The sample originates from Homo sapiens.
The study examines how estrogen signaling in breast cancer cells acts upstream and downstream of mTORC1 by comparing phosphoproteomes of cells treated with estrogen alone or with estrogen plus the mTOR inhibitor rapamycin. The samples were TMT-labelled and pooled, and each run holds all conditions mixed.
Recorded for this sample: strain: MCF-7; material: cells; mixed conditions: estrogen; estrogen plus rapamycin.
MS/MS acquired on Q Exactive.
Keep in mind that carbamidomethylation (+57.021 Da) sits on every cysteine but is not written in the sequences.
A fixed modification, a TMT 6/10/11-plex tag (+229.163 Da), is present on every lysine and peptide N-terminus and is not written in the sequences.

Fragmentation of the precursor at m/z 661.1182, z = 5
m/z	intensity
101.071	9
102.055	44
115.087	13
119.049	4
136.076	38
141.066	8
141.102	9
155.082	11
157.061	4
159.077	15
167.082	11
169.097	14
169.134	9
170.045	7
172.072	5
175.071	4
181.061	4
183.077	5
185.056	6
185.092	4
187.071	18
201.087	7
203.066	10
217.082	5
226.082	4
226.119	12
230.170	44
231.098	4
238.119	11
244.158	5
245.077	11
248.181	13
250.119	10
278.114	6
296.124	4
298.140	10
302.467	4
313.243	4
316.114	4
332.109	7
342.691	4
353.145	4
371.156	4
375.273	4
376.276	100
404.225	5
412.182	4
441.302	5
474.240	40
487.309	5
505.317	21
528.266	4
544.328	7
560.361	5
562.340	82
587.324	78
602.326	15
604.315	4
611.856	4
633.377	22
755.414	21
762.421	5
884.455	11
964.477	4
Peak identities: -
Proposed sequence: unknown
Observed mass: 3300.555 Da